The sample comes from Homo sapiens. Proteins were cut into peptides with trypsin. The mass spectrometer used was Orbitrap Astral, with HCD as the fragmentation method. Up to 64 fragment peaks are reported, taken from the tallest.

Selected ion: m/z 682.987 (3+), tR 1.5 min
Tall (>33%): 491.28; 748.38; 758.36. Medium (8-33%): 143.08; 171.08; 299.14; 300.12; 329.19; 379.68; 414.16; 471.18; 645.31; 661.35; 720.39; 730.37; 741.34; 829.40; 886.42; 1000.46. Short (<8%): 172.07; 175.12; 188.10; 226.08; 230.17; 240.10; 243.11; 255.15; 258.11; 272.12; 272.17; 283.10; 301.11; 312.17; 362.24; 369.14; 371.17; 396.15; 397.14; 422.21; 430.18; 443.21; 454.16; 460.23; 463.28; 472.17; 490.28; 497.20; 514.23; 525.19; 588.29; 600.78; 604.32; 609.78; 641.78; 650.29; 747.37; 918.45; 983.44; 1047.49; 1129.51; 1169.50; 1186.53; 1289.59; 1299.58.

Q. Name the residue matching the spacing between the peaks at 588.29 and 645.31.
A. The separation is 57.02, consistent with glycine (G) at residue mass 57.02.

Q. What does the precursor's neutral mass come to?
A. Applying (m/z − 1.00728) × 3 yields 2045.939 Da.

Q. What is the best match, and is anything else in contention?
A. (tmtpro)-GEP(ox)GSP(ox)GENGAP(ox)GQMGPR
Est. probability: 90%

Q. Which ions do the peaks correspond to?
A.
mz,ion
143.08,internal P(ox)G-CO
171.08,internal P(ox)G
172.07,internal NG
175.12,y(1)
240.10,internal P(ox)GS-H2O
243.11,internal NGA
255.15,y(2)-NH3
258.11,internal P(ox)GS
272.17,y(2)
283.10,internal GEN-H2O
299.14,internal P(ox)GQ
300.12,internal EP(ox)G
301.11,internal GEN
312.17,y(3)-NH3
329.19,y(3)
362.24,b(1)
371.17,y(7)-NH3²⁺
379.68,y(7)²⁺
414.16,internal P(ox)GEN
430.18,internal P(ox)GQM
443.21,y(4)-NH3
460.23,y(4)
463.28,a(2)
471.18,internal P(ox)GENG
491.28,b(2)
588.29,y(5)
604.32,b(3)
641.78,y(13)-NH3²⁺
645.31,y(6)
650.29,y(13)²⁺
661.35,b(4)
720.39,a(5)
730.37,b(5)-H2O
741.34,y(7)-NH3
748.38,b(5)
758.36,y(7)
829.40,y(8)
886.42,y(9)
918.45,b(7)
983.44,y(10)-NH3
1000.46,y(10)
1047.49,b(8)
1129.51,y(11)
1169.50,y(12)-NH3
1186.53,y(12)
1289.59,b(11)
1299.58,y(13)